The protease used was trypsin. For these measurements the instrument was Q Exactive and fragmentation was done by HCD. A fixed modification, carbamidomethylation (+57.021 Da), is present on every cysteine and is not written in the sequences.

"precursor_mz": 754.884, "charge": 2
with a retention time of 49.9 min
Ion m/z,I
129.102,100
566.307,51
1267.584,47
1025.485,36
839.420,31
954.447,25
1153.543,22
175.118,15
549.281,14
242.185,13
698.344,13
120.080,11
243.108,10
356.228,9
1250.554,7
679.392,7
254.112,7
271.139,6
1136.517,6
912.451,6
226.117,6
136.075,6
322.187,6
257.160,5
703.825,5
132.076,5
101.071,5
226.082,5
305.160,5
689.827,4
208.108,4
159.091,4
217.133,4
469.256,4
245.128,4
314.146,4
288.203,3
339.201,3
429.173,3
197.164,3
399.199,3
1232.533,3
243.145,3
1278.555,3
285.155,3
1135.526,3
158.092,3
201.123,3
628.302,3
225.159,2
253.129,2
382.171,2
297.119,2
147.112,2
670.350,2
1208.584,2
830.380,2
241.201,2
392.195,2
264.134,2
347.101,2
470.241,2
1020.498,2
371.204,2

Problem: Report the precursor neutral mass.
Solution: Subtract 1.00728 from the m/z and multiply the result by 2: 1507.753 Da.

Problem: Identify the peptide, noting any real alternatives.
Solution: IKNQADCIPFFR, probability 99%

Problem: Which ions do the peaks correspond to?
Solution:
101.071: immonium Q
120.080: immonium F
158.092: y1-17
175.118: y1
217.133: PF-28 internal
225.159: b2-17
242.185: b2
243.108: NQ internal
243.145: KN internal
245.128: PF internal
305.160: y2-17
314.146: NQA internal
322.187: y2
339.201: b3-17
347.101: ADC internal
356.228: b3
371.204: KNQ internal
392.195: PFF internal
429.173: NQAD internal
469.256: y3
549.281: y4-17
566.307: y4
670.350: b6
679.392: y5
689.827: y11-17^2
698.344: y11^2
830.380: b7
839.420: y6
954.447: y7
1025.485: y8
1135.526: y9-18
1136.517: y9-17
1153.543: y9
1250.554: y10-17
1267.584: y10

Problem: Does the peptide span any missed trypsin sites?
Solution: 1 left uncut: after K2.

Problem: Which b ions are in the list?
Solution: b2, b3, b6 and b7.

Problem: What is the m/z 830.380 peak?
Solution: m/z 830.380: b7, the first 7 residues (IKNQADC), charge 1+.

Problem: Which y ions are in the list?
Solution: y1, y2, y3, y4, y5, y6, y7, y8, y9, y10 and y11.